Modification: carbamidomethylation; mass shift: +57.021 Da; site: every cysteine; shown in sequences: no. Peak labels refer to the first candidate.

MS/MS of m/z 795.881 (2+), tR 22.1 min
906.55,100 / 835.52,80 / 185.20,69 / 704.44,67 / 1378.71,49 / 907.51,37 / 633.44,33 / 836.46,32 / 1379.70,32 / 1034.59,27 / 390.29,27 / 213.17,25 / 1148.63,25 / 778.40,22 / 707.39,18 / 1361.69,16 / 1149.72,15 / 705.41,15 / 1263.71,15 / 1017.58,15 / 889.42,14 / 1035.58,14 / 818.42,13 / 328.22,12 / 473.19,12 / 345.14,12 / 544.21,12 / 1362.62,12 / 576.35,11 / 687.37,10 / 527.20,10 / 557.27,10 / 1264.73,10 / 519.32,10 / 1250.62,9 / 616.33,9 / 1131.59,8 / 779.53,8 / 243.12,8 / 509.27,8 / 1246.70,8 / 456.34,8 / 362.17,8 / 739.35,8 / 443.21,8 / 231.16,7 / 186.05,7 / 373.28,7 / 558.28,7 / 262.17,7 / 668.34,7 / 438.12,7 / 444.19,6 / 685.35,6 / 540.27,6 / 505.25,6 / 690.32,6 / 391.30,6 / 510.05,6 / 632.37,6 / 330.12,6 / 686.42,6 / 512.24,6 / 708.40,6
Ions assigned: y3+ = 390.29, y4+ = 519.32, y5+ = 633.44, y6+ = 704.44, y7+ = 835.52, y8+ = 906.55, y9+ = 1034.59, y10+ = 1148.63, y11+ = 1263.71, y11++ = 632.37, y12+ = 1378.71, b2+ = 213.17, b3+ = 328.22, b4+ = 443.21, b5+ = 557.27, b6+ = 685.35, y3-NH3+ = 373.28, y5-NH3+ = 616.33, y6-NH3+ = 687.37, y7-NH3+ = 818.42, y8-NH3+ = 889.42, y9-NH3+ = 1017.58, y10-NH3+ = 1131.59, y11-NH3+ = 1246.70, y12-NH3+ = 1361.69, b5-NH3+ = 540.27, b6-NH3+ = 668.34, a2+ = 185.20, y3+ isotope = 391.30, y6+ isotope = 705.41, y7+ isotope = 836.46, y8+ isotope = 907.51, y9+ isotope = 1035.58, y10+ isotope = 1149.72, y11+ isotope = 1264.73, y12-NH3+ isotope = 1362.62, y12+ isotope = 1379.70
Best candidate: LVDDNQAMANESRK
Confidence: 0.99
Lower-ranked matches: none found
Formula: C63H107N21O25S
Backbone bonds with an ion: 10 of 13
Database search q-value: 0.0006
Protein: Small ribosomal subunit protein uS3c (rps3, Q08365)
Residues: 466-479
Species: Chlamydomonas reinhardtii

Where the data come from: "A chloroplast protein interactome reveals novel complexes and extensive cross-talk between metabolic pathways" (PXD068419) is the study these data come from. Origin (species): Chlamydomonas reinhardtii. The sample: material: cells; genotype: expressing Venus-3xFLAG-tagged chloroplast protein; treatment: anti-FLAG affinity purification; medium: TP medium, air bubbling, 150 umol photons m-2 s-1 light; extract: FLAG pull-down eluate, in-gel tryptic digest. Protein cleavage by trypsin. The mass spectrometer was Orbitrap Fusion Lumos. Fragment m/z values are accurate only to about 0.5.